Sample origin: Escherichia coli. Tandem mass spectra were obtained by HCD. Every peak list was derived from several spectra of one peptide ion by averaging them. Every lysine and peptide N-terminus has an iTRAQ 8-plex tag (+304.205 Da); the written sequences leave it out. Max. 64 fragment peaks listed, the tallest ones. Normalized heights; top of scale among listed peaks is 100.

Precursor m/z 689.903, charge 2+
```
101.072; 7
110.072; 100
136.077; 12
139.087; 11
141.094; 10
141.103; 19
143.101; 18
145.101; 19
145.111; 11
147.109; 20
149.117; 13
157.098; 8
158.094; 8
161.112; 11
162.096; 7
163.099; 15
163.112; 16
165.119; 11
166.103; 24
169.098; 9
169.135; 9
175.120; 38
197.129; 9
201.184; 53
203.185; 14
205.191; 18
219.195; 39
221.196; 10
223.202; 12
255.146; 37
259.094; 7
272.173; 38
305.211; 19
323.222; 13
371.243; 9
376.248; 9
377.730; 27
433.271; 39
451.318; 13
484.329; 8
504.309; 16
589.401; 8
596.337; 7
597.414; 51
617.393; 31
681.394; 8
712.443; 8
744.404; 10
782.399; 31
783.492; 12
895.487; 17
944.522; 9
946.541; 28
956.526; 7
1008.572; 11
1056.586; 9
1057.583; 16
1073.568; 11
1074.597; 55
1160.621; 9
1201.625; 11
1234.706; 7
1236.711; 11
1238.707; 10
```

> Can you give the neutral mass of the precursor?
Multiplying (m/z − 1.00728) by 2 gives a neutral mass of 1377.791 Da.

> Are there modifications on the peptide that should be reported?
Nope.

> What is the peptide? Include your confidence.
QYADIIVPR
Reliability: very strong

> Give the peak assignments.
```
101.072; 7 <imm(Q)>
110.072; 100 <none>
136.077; 12 <imm(Y)>
139.087; 11 <none>
141.094; 10 <none>
141.103; 19 <none>
143.101; 18 <none>
145.101; 19 <none>
145.111; 11 <none>
147.109; 20 <none>
149.117; 13 <none>
157.098; 8 <none>
158.094; 8 <y1-NH3>
161.112; 11 <none>
162.096; 7 <none>
163.099; 15 <none>
163.112; 16 <none>
165.119; 11 <none>
166.103; 24 <none>
169.098; 9 <none>
169.135; 9 <none>
175.120; 38 <y1>
197.129; 9 <none>
201.184; 53 <none>
203.185; 14 <none>
205.191; 18 <none>
219.195; 39 <none>
221.196; 10 <none>
223.202; 12 <none>
255.146; 37 <y2-NH3>
259.094; 7 <none>
272.173; 38 <y2>
305.211; 19 <intact tag>
323.222; 13 <none>
371.243; 9 <y3>
376.248; 9 <none>
377.730; 27 <none>
433.271; 39 <b1>
451.318; 13 <none>
484.329; 8 <y4>
504.309; 16 <none>
589.401; 8 <none>
596.337; 7 <b2>
597.414; 51 <y5>
617.393; 31 <none>
681.394; 8 <precursor-NH3²⁺>
712.443; 8 <y6>
744.404; 10 <none>
782.399; 31 <b4>
783.492; 12 <none>
895.487; 17 <b5>
944.522; 9 <none>
946.541; 28 <y8>
956.526; 7 <none>
1008.572; 11 <b6>
1056.586; 9 <none>
1057.583; 16 <none>
1073.568; 11 <none>
1074.597; 55 <none>
1160.621; 9 <none>
1201.625; 11 <none>
1234.706; 7 <none>
1236.711; 11 <none>
1238.707; 10 <none>
```

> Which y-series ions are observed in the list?
y1, y2, y3, y4, y5, y6 and y8.

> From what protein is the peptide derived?
Uridine kinase (udk, P0A8F4), residues 185 to 193.